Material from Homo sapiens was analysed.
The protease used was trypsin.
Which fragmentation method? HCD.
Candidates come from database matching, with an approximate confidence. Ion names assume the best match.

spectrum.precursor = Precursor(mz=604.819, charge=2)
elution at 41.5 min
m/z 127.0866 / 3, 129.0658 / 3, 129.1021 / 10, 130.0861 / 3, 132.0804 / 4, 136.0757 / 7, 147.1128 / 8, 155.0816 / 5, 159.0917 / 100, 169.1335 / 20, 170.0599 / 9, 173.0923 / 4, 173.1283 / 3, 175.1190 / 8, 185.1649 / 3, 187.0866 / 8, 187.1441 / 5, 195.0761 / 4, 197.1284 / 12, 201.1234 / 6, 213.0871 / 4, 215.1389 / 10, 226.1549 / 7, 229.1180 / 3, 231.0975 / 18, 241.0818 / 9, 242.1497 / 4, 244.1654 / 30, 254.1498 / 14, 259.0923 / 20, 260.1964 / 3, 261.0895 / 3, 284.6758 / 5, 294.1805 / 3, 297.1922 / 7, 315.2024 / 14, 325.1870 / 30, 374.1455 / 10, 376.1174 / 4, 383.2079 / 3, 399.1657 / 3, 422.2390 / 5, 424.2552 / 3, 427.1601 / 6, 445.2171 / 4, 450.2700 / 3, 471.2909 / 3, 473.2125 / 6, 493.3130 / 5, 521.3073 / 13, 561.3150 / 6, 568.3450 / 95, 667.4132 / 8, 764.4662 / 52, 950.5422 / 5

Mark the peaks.
147.1128 = y1 +K, 244.1654 = y2 +P, 315.2024 = y3 +A, 471.2909 = y5 +GV, 568.3450 = y6 +P, 284.6758 = y6++, 667.4132 = y7 +V, 764.4662 = y8 +P, 950.5422 = y9 +W, 259.0923 = b2 +EE, 129.1021 = y1-H2O, 130.0861 = y1-NH3, 226.1549 = y2-H2O, 297.1922 = y3-H2O, 241.0818 = b2-H2O, 427.1601 = b3-H2O, 231.0975 = a2, 127.0866 = internal PG-CO, 155.0816 = internal PG, 169.1335 = internal PV-CO, 197.1284 = internal PV, 254.1498 = internal VPG, 294.1805 = internal PVP, 325.1870 = internal PGVA, 383.2079 = internal WPV, 422.2390 = internal PGVAP, 450.2700 = internal PVPGV, 521.3073 = internal PVPGVA, 159.0917 = immonium W

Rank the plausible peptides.
EEWPVPGVAPK
How sure: firm

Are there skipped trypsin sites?
Zero.

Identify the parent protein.
Phostensin (PPP1R18, Q6NYC8), residues 280 to 290.

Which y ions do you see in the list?
y1, y2, y3, y5, y6, y7, y8 and y9.

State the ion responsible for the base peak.
m/z 159.0917 represents immonium W, namely the immonium ion of tryptophan.